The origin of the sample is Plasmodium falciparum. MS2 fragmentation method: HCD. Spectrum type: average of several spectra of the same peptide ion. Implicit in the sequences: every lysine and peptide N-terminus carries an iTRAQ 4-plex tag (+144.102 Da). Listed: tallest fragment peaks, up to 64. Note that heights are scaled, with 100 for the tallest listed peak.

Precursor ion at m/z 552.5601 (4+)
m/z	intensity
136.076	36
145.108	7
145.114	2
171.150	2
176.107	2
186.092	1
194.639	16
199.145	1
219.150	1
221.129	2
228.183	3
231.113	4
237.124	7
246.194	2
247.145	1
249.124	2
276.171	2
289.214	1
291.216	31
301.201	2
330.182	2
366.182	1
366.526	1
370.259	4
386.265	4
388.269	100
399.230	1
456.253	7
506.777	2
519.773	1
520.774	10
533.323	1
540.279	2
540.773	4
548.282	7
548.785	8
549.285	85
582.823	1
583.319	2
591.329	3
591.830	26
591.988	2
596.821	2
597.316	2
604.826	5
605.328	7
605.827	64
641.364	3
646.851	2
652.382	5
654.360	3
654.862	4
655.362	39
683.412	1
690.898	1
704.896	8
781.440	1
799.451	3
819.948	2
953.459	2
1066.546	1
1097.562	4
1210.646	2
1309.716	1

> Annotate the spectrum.
mz,ion
291.216,y1
388.269,y2
194.639,y2²⁺
276.171,y3²⁺
652.382,y4
799.451,y5
683.412,b3
399.230,b4²⁺
456.253,b5²⁺
520.774,b6²⁺
1097.562,b7
549.285,b7²⁺
366.526,b7³⁺
1210.646,b8
605.827,b8²⁺
1309.716,b9
655.362,b9²⁺
704.896,b10²⁺
370.259,y2-H2O
533.323,y3-H2O
781.440,y5-H2O
540.279,b7-H2O²⁺
540.773,b7-NH3²⁺
596.821,b8-H2O²⁺
597.316,b8-NH3²⁺
646.851,b9-NH3²⁺
819.948,b12-H2O²⁺
171.150,internal VV-CO
199.145,internal VV
219.150,internal VF-CO
221.129,internal FT-CO
231.113,internal FT-H2O
247.145,internal VF
249.124,internal FT
136.076,imm(Y)
145.108,tag ion

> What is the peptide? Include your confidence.
HKENNEGIVVFTYPK 0.99

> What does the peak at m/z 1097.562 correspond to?
It is b7 at m/z 1097.562: the first 7 residues (HKENNEG), charge 1+.